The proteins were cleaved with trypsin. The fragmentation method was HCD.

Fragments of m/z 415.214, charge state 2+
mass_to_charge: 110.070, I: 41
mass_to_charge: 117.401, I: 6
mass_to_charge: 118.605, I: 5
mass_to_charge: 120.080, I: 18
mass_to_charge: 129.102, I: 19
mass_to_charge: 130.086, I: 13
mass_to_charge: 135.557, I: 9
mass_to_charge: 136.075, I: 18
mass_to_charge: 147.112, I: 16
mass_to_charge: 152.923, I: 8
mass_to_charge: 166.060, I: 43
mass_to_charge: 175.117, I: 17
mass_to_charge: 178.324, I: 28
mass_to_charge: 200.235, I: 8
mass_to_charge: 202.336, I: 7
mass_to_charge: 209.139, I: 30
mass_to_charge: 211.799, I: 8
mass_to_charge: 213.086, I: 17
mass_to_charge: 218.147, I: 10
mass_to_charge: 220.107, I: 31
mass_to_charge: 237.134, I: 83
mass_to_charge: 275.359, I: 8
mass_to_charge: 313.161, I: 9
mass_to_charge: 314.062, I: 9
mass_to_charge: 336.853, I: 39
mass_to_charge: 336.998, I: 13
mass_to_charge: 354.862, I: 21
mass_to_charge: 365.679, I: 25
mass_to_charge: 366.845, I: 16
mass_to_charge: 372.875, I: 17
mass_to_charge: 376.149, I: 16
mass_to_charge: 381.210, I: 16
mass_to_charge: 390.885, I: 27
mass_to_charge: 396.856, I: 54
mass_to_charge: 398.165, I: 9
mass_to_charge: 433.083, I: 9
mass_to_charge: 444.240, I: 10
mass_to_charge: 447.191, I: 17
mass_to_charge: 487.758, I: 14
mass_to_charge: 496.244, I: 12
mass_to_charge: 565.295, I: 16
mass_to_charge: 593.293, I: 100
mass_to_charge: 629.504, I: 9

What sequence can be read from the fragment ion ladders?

The precursor sits at m/z 415.214 with charge 2+, so the neutral mass is 828.413 Da.

The y ladder begins at 19.018 (water plus a proton) and is read from the C-terminus:
y1 147.112: +128.094 = K
y2 218.147: +71.035 = A
y3 381.210: +163.063 = Y
y4 496.244: +115.034 = D
y5 593.293: +97.049 = P
Last y -> MH+ (whole peptide): 236.13 = a gap that may be H + V (this step gives no order)

Sequence with mass gaps: <236.13>PDYAK.

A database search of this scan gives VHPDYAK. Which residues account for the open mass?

The gap of 236.13 is VH, calculated 236.127.
The peptide's calculated mass is 828.413 Da.

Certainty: 0.99
Fragment assignments:
110.07	H immonium
129.10	y1-H2O
130.09	y1-NH3
136.08	Y immonium
147.11	y1
209.14	a2
213.09	int PD
218.15	y2
237.13	b2
365.68	y6++
376.15	int PDY
381.21	y3
496.24	y4
593.29	y5